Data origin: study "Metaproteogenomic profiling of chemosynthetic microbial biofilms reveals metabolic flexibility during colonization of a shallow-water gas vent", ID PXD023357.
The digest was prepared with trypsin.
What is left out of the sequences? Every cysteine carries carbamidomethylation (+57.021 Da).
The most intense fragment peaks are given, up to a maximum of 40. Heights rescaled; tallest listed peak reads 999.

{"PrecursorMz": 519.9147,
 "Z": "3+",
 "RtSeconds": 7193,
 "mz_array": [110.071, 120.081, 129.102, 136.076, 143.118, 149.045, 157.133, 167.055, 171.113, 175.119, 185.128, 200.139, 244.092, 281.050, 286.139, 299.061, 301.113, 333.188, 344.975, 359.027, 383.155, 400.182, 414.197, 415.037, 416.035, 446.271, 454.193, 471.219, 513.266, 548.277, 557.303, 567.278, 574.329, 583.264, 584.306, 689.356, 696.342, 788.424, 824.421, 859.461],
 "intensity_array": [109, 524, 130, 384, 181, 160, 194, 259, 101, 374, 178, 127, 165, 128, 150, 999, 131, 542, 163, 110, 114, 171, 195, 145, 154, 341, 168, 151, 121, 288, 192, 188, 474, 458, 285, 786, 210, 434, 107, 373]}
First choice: QICAQNFLYMNR
Probability: 90%
Mods: only the fixed ones
Chemical formula: C67H104N20O19S2
Ion assignments: 120.081 imm. F | 583.264 y(4) | 136.076 imm. Y | 175.119 y(1) | 696.342 y(5)